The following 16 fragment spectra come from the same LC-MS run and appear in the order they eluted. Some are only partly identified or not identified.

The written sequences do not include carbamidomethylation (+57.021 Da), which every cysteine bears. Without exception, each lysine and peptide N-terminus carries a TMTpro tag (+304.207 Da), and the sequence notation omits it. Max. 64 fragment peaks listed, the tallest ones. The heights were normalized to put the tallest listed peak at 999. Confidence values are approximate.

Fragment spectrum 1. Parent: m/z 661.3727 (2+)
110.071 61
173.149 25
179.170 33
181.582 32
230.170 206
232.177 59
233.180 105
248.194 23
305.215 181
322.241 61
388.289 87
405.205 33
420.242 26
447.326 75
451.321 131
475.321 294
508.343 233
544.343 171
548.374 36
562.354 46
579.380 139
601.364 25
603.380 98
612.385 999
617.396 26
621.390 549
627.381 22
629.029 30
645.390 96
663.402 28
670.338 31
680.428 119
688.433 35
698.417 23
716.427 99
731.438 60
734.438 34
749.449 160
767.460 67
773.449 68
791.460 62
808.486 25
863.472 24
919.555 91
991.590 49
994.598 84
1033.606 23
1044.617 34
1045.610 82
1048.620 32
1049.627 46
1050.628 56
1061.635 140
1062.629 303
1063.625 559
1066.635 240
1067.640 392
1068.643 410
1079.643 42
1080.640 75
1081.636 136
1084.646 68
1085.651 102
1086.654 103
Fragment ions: 451.321: y1 | 508.343: y2 | 579.380: y3 | 475.321: b2 | 562.354: y3-NH3 | 749.449: y5-H3PO4 | 645.390: b4-H3PO4 | 716.427: b5-H3PO4 | 773.449: b6-H3PO4 | 447.326: a2 | 548.374: a3 | 612.385: prec-H3PO4^2 | 305.215: cleaved tag
Best match: GLTS(+79.97)AGK
Confidence: 70%
Other contenders: GLT(+79.97)SAGK - 25%

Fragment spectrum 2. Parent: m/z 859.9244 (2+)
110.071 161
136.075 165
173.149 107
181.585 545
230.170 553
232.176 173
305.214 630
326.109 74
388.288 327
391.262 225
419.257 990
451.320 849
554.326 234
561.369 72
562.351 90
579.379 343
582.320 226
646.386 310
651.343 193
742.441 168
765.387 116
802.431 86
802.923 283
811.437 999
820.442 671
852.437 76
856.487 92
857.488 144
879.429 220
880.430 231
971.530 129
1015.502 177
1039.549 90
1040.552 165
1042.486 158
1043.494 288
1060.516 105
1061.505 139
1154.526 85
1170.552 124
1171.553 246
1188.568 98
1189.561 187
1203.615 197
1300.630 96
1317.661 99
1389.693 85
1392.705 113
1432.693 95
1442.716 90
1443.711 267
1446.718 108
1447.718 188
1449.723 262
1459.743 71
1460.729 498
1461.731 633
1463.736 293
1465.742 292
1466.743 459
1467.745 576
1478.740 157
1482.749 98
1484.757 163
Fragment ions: 451.320: y1 | 579.379: y2 | 742.441: y3 | 856.487: y4 | 419.257: b1 | 582.320: b2 | 561.369: y2-H2O | 562.351: y2-NH3 | 1039.549: y6-H3PO4 | 651.343: b3-H3PO4 | 765.387: b4-H3PO4 | 879.429: b5-H3PO4 | 1042.486: b6-H3PO4 | 1170.552: b7-H3PO4 | 391.262: a1 | 554.326: a2 | 136.075: immonium Y | 305.214: cleaved tag | 880.430: b5-H3PO4 13C
Best match: NYS(+79.97)NNYQK
Confidence: 99%
Mods: phosphorylation on S3

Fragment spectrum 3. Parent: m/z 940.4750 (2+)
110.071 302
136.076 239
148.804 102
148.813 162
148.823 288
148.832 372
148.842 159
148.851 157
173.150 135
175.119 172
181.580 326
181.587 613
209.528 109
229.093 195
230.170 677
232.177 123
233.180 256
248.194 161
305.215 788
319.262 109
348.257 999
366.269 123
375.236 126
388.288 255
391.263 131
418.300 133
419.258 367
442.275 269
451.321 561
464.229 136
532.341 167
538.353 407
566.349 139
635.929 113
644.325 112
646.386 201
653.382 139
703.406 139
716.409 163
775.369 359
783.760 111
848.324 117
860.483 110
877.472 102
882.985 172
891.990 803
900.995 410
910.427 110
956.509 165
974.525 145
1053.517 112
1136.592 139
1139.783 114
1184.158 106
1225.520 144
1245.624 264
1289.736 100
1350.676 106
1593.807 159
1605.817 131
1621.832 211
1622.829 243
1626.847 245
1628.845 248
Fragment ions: 451.321: y1 | 538.353: y2 | 653.382: y3 | 419.258: b1 | 532.341: b2 | 646.386: b3 | 1136.592: y8-H3PO4 | 391.263: a1 | 305.215: cleaved tag
Best match: NINS(+79.97)NSNVDSK
Confidence: 65%
Other contenders: NINSNS(+79.97)NVDSK - 20%

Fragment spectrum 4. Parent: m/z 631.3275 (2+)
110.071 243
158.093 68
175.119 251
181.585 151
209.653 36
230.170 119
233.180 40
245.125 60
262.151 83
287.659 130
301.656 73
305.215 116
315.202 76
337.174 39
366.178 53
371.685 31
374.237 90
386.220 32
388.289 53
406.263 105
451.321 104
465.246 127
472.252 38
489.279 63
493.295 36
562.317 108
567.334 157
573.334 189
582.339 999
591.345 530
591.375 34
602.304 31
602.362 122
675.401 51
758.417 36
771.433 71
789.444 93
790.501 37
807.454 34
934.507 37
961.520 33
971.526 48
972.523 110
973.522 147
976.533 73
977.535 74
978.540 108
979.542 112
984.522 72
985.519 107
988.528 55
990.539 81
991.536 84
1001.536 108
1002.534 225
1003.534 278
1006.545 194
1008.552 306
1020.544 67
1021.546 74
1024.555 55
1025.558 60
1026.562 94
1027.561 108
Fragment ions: 175.119: y1 | 262.151: y2 | 489.279: y4 | 602.362: y5 | 406.263: b1 | 493.295: b2 | 158.093: y1-NH3 | 245.125: y2-NH3 | 472.252: y4-NH3 | 758.417: y7-H3PO4 | 562.317: b3-H3PO4 | 675.401: b4-H3PO4 | 789.444: b5-H3PO4 | 582.339: prec-H3PO4^2 | 305.215: cleaved tag
Best match: TSS(+79.97)LNLSR
Confidence: 95%
Mods: phosphorylation on S3

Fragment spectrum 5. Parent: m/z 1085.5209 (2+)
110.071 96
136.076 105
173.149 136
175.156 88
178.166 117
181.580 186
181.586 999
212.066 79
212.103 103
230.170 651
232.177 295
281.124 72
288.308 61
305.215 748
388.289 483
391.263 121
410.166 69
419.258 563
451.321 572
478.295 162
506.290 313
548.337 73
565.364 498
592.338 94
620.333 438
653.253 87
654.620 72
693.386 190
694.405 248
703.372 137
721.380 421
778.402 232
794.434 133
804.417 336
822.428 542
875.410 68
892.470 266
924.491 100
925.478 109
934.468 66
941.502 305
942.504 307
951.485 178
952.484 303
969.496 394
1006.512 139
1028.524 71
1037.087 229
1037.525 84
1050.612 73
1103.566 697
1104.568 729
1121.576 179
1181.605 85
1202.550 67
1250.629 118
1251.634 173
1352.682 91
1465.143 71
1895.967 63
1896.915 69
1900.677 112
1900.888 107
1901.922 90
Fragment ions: 451.321: y1 | 565.364: y2 | 694.405: y3 | 419.258: b1 | 506.290: b2 | 620.333: b3 | 721.380: b4 | 822.428: b5 | 969.496: b6 | 548.337: y2-NH3 | 892.470: y5-H3PO4 | 1006.512: y6-H3PO4 | 1103.566: y7-H3PO4 | 1250.629: y8-H3PO4 | 703.372: b4-H2O | 804.417: b5-H2O | 951.485: b6-H2O | 391.263: a1 | 478.295: a2 | 592.338: a3 | 693.386: a4 | 794.434: a5 | 941.502: a6 | 212.103: int. PN | 305.215: cleaved tag | 942.504: a6 13C | 1104.568: y7-H3PO4 13C | 1251.634: y8-H3PO4 13C
Best match: NSNTTFPNS(+79.97)EENK
Confidence: 99%
Mods: phosphorylation on S9

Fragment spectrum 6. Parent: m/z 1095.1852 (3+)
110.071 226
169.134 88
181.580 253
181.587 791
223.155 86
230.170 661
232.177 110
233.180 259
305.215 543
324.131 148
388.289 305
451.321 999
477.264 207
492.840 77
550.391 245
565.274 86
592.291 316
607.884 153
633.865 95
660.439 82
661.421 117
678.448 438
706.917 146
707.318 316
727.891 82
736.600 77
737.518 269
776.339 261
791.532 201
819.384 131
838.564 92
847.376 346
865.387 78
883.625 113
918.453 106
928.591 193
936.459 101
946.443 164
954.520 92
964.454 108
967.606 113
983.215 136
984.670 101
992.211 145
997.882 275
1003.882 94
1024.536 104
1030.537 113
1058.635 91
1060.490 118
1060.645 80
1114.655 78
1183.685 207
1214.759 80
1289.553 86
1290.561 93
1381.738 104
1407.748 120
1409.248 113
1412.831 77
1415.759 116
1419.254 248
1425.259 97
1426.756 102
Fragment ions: 451.321: y1 | 550.391: y2 | 678.448: y3 | 791.532: y4 | 928.591: y5 | 1114.655: y7 | 477.264: b2 | 592.291: b3 | 707.318: b4 | 865.387: b6 | 964.454: b7 | 660.439: y3-H2O | 661.421: y3-NH3 | 776.339: b5-H2O | 847.376: b6-H2O | 946.443: b7-H2O | 1060.490: b8-H2O | 1289.553: b10-NH3 | 936.459: a7 | 324.131: int. GEH | 110.071: immonium H | 305.215: cleaved tag | 1290.561: b10-NH3 13C
Best match: GDDDSAVNNNGSS(+79.97)PVNNQGEHIQVK
Confidence: 45%
Other contenders: GDDDS(+79.97)AVNNNGSSPVNNQGEHIQVK - 20%; GDDDSAVNNNGS(+79.97)SPVNNQGEHIQVK - 20%

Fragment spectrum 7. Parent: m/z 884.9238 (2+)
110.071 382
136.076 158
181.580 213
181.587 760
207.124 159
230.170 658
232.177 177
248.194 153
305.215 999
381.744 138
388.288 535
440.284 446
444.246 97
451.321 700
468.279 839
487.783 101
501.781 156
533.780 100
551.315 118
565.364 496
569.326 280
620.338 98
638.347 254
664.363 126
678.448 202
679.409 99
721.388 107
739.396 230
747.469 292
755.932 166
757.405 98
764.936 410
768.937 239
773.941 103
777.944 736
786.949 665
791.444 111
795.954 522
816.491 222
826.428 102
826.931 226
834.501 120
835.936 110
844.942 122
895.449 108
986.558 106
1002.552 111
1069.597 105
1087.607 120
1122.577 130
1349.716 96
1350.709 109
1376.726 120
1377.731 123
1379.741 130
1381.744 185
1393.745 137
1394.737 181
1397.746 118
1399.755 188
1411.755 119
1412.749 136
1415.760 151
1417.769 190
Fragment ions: 451.321: y1 | 565.364: y2 | 678.448: y3 | 468.279: b1 | 569.326: b2 | 747.469: y4-H3PO4 | 834.501: y5-H3PO4 | 551.315: b2-H2O | 638.347: b3-H3PO4 | 739.396: b4-H3PO4 | 826.428: b5-H3PO4 | 440.284: a1 | 835.936: prec-H3PO4^2 | 136.076: immonium Y | 305.215: cleaved tag
Best match: YTS(+79.97)TSS(+79.97)LNK
Confidence: 65%
Other contenders: YTSTS(+79.97)S(+79.97)LNK - 15%; YTST(+79.97)SS(+79.97)LNK - 15%

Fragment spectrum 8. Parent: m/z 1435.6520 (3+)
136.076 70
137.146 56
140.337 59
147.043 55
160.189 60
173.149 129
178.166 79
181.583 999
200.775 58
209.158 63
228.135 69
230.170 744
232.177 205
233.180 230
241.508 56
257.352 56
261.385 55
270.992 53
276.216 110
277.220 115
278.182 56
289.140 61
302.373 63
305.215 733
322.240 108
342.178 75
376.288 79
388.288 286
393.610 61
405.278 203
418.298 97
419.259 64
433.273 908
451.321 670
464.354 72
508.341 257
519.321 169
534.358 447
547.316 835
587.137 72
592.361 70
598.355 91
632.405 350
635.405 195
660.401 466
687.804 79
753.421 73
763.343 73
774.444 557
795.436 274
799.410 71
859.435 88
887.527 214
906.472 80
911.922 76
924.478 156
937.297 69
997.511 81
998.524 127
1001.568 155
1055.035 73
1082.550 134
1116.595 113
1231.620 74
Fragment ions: 451.321: y1 | 598.355: y2 | 859.435: y4 | 433.273: b1 | 547.316: b2 | 660.401: b3 | 774.444: b4 | 887.527: b5 | 1001.568: b6 | 1116.595: b7 | 1231.620: b8 | 1055.035: b13^2 | 534.358: y2-CH4SO | 635.405: y3-CH4SO | 795.436: y4-CH4SO | 924.478: y5-CH4SO | 1082.550: y7-CH4SO | 405.278: a1 | 519.321: a2 | 632.405: a3 | 228.135: int. NI | 342.178: int. NIN | 136.076: immonium Y | 305.215: cleaved tag
Best match: QNINLNDDNTKDDASNYNY(+79.97)EESAECTM(+15.99)K
Confidence: 30%
Other contenders: QNINLNDDNTKDDASNYNYEES(+79.97)AECTM(+15.99)K - 20%; QNINLNDDNTKDDASNY(+79.97)NYEESAECTM(+15.99)K - 20%; QNINLNDDNTKDDAS(+79.97)NYNYEESAECTM(+15.99)K - 15%

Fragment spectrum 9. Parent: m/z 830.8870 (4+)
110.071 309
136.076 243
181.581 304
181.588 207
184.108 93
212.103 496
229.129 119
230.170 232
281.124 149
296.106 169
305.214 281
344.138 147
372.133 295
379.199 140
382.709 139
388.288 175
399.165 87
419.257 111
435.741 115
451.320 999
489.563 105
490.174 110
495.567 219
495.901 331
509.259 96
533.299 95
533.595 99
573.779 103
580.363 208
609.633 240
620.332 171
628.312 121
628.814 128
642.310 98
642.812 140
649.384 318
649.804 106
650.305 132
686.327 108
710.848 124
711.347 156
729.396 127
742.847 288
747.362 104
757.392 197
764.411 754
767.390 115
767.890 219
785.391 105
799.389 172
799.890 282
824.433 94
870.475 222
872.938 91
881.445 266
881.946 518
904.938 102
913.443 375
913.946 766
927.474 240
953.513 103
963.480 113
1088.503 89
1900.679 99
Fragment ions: 451.320: y1 | 580.363: y2 | 747.362: y3 | 419.257: b1 | 533.299: b2 | 620.332: b3 | 757.392: b4 | 379.199: b4^2 | 870.475: b5 | 435.741: b5^2 | 509.259: b6^2 | 573.779: b7^2 | 642.310: b8^2 | 742.847: b10^2 | 495.567: b10^3 | 799.389: b11^2 | 913.443: b13^2 | 649.384: y3-H3PO4 | 764.411: y4-H3PO4 | 382.709: y4-H3PO4^2 | 927.474: y5-H3PO4 | 649.804: y8-H3PO4^2 | 953.513: b6-CH4SO | 904.938: b13-NH3^2 | 729.396: a4 | 184.108: int. PN-CO | 212.103: int. PN | 372.133: int. PNC | 110.071: immonium H | 136.076: immonium Y | 305.214: cleaved tag | 495.901: b10^3 13C | 642.812: b8^2 13C | 650.305: y8-H3PO4^2 13C | 799.890: b11^2 13C | 913.946: b13^2 13C
Best match: NNSHLM(+15.99)EHSNLLDVPNCYDS(+79.97)EK
Confidence: 99%
Mods: oxidation on M6 and phosphorylation on S20

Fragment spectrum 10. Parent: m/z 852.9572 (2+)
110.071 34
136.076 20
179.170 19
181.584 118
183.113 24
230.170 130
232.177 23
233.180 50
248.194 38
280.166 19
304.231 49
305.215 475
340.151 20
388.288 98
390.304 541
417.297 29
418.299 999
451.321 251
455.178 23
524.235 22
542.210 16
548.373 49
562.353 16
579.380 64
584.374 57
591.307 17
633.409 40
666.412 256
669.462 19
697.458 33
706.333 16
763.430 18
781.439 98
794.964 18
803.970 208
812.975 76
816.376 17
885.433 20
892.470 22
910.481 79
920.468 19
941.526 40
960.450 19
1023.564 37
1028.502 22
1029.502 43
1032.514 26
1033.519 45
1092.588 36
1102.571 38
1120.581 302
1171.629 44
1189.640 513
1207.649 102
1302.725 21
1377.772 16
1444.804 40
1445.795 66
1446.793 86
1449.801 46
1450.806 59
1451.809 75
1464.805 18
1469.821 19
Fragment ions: 451.321: y1 | 579.380: y2 | 666.412: y3 | 781.439: y4 | 910.481: y5 | 1023.564: y6 | 418.299: b1 | 562.353: y2-NH3 | 763.430: y4-H2O | 892.470: y5-H2O | 1092.588: y7-H3PO4 | 1189.640: y8-H3PO4 | 584.374: b3-H3PO4 | 697.458: b4-H3PO4 | 941.526: b6-H3PO4 | 390.304: a1 | 803.970: prec-H3PO4^2 | 305.215: cleaved tag
Best match: IPS(+79.97)IEDSQK
Confidence: 99%
Mods: phosphorylation on S3

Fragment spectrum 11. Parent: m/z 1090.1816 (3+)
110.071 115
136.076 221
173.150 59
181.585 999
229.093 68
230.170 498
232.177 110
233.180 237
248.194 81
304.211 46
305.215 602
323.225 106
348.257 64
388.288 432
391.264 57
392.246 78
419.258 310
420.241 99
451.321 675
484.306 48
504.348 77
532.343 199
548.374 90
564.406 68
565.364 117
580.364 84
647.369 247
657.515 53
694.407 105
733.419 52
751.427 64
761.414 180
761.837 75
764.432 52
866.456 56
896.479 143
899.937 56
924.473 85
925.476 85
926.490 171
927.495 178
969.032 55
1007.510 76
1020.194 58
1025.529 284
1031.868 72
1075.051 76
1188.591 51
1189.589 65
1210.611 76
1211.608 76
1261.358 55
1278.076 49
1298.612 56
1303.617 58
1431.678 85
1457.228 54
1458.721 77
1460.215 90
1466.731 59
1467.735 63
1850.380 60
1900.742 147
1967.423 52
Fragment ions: 451.321: y1 | 580.364: y2 | 694.407: y3 | 419.258: b1 | 532.343: b2 | 647.369: b3 | 761.414: b4 | 924.473: b5 | 1025.529: b6 | 1188.591: b7 | 1431.678: b9 | 926.490: y5-H3PO4 | 1007.510: b6-H2O | 391.264: a1 | 504.348: a2 | 733.419: a4 | 896.479: a5 | 136.076: immonium Y | 305.215: cleaved tag | 925.476: b5 13C | 927.495: y5-H3PO4 13C | 1189.589: b7 13C
Best match: NLDNYTYNEKVS(+79.97)DYS(+79.97)NEK
Confidence: 95%
Mods: phosphorylation on S12 and phosphorylation on S15

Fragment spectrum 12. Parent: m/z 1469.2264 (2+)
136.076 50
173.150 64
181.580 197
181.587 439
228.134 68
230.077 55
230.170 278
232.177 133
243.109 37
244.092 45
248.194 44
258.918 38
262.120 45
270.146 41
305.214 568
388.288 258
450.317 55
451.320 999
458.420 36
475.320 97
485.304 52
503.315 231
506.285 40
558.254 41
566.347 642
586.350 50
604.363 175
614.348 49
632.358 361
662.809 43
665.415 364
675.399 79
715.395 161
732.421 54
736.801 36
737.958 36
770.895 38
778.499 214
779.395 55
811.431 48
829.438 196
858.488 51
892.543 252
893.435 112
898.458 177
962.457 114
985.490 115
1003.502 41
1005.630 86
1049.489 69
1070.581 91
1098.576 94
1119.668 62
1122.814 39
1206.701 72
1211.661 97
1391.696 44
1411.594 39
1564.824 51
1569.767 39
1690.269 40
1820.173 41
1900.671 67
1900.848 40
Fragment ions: 451.320: y1 | 566.347: y2 | 665.415: y3 | 778.499: y4 | 892.543: y5 | 1005.630: y6 | 1119.668: y7 | 1206.701: y8 | 1564.824: y11 | 503.315: b2 | 632.358: b3 | 779.395: b4 | 893.435: b5 | 485.304: b2-H2O | 614.348: b3-H2O | 715.395: b4-CH4SO | 829.438: b5-CH4SO | 962.457: b6-H3PO4 | 1049.489: b7-H3PO4 | 475.320: a2 | 604.363: a3 | 228.134: int. NL | 230.077: int. DN | 244.092: int. NE | 305.214: cleaved tag
Best match: PTEM(+15.99)NS(+79.97)SLLDNESNLNLVDK
Confidence: 55%
Other contenders: PTEM(+15.99)NSS(+79.97)LLDNESNLNLVDK - 45%

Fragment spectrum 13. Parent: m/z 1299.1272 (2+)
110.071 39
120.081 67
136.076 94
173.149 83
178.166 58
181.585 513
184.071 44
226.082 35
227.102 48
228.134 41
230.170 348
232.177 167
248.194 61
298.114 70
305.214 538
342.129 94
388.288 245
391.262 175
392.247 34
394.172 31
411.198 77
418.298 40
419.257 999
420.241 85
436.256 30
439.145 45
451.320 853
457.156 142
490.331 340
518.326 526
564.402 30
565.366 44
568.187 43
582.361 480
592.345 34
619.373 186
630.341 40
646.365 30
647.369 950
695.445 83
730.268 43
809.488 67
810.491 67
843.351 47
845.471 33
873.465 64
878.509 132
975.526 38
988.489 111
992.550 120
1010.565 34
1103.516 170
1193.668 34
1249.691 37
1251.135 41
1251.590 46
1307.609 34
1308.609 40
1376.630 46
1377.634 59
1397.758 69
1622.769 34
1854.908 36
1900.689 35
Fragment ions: 451.320: y1 | 582.361: y2 | 695.445: y3 | 809.488: y4 | 419.257: b1 | 518.326: b2 | 647.369: b3 | 873.465: b5 | 988.489: b6 | 1103.516: b7 | 1307.609: b9 | 878.509: y5-H3PO4 | 992.550: y6-H3PO4 | 1249.691: y9-H3PO4 | 630.341: b3-NH3 | 1376.630: b10-H2O | 391.262: a1 | 490.331: a2 | 619.373: a3 | 845.471: a5 | 227.102: int. EP | 228.134: int. LN | 342.129: int. PED | 457.156: int. PEDD | 120.081: immonium F | 305.214: cleaved tag | 810.491: y4 13C | 1308.609: b9 13C | 1377.634: b10-H2O 13C
Best match: NVEPEDDFGSLNS(+79.97)NIMK
Confidence: 90%
Other contenders: NVEPEDDFGS(+79.97)LNSNIMK - 5%
Mods: phosphorylation on S13

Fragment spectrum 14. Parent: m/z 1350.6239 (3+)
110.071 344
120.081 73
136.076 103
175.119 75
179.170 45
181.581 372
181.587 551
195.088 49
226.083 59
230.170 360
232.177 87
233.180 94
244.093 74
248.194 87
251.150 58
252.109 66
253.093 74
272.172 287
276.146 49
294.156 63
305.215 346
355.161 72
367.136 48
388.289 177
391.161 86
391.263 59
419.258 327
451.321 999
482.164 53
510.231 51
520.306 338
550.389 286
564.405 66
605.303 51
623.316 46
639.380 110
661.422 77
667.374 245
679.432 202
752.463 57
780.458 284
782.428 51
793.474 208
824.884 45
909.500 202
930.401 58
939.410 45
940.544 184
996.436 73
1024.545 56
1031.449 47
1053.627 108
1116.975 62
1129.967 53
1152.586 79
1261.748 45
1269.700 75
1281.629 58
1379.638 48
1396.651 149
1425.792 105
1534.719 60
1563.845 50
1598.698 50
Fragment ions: 451.321: y1 | 550.389: y2 | 679.432: y3 | 793.474: y4 | 940.544: y5 | 1053.627: y6 | 1269.700: y8 | 1425.792: y10 | 419.258: b1 | 520.306: b2 | 667.374: b3 | 780.458: b4 | 909.500: b5 | 1152.586: b7 | 1281.629: b8 | 1396.651: b9 | 939.410: b13^2 | 996.436: b14^2 | 661.422: y3-H2O | 1379.638: b9-NH3 | 930.401: b13-H2O^2 | 391.263: a1 | 639.380: a3 | 752.463: a4 | 195.088: int. HG | 226.083: int. EN-H2O | 244.093: int. EN | 251.150: int. LH | 252.109: int. HN | 253.093: int. DH | 294.156: int. HGV | 367.136: int. DHN | 391.161: int. FNE | 482.164: int. DHND | 110.071: immonium H | 120.081: immonium F | 305.215: cleaved tag
Best match: NTFLENEEDHNDDNSS(+79.97)ELHGVSEIFNEVK
Confidence: 55%
Other contenders: NTFLENEEDHNDDNS(+79.97)SELHGVSEIFNEVK - 40%

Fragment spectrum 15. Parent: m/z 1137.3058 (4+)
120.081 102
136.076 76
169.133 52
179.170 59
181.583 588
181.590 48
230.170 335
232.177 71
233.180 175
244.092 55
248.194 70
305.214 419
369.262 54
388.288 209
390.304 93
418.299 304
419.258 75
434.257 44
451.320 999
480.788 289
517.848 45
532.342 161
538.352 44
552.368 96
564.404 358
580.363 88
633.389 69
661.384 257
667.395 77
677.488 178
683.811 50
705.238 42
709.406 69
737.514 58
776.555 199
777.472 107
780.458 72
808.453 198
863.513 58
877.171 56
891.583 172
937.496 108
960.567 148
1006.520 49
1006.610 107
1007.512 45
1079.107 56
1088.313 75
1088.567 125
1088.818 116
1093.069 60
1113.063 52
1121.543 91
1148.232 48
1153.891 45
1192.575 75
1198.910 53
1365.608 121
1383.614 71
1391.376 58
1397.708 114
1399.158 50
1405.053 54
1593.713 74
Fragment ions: 451.320: y1 | 564.404: y2 | 677.488: y3 | 776.555: y4 | 891.583: y5 | 1006.610: y6 | 777.472: y8^2 | 418.299: b1 | 532.342: b2 | 661.384: b3 | 808.453: b4 | 937.496: b5 | 1006.520: b6-H3PO4 | 1121.543: b7-H3PO4 | 1365.608: b9-H3PO4 | 1593.713: b11-H3PO4 | 390.304: a1 | 633.389: a3 | 780.458: a4 | 244.092: int. NE | 120.081: immonium F | 305.214: cleaved tag
Best match: LNEFES(+79.97)DEDIDELS(+79.97)ESKEDKDDDVLIK
Confidence: 50%
Other contenders: LNEFES(+79.97)DEDIDELSES(+79.97)KEDKDDDVLIK - 45%

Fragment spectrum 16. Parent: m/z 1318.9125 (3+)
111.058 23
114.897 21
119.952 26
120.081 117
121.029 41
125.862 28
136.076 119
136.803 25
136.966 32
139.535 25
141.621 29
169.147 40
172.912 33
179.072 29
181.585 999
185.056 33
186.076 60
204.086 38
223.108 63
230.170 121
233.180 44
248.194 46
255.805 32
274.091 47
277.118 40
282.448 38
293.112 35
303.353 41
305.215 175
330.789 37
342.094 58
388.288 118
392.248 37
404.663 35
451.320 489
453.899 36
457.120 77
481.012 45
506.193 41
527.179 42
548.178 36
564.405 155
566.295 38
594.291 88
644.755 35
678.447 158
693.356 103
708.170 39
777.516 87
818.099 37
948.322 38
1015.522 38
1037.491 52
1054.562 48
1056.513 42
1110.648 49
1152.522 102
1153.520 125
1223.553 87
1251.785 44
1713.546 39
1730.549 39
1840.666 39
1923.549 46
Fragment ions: 451.320: y1 | 564.405: y2 | 678.447: y3 | 777.516: y4 | 1110.648: y7 | 594.291: b2 | 693.356: b3 | 1037.491: b6 | 1152.522: b7 | 1223.553: b8 | 566.295: a2 | 120.081: immonium F | 136.076: immonium Y | 305.215: cleaved tag | 1153.520: b7 13C
Best match: CEVTNEDAPSDEDIS(+79.97)YEDDFEGEFVNLK
Confidence: 40%
Other contenders: CEVTNEDAPS(+79.97)DEDISYEDDFEGEFVNLK - 40%; CEVTNEDAPSDEDISY(+79.97)EDDFEGEFVNLK - 10%

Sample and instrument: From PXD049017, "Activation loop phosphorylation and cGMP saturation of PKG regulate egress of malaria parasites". Sample: Plasmodium falciparum 3D7. Recorded for this sample: strain: 3D7; material: schizonts; treatment: compound 2 for 2 h then washout for 15 min; extract: phosphopeptides (SMOAC TiO2 and Fe-NTA), high pH reversed-phase fraction; tmt mix: PKG-GFP control, pkg T695A and pkg T695E lines (rapamycin treated), 3 biological x 2 technical replicates; fraction: 4. Protease used: trypsin. Instrument: Orbitrap Eclipse; fragmentation: HCD.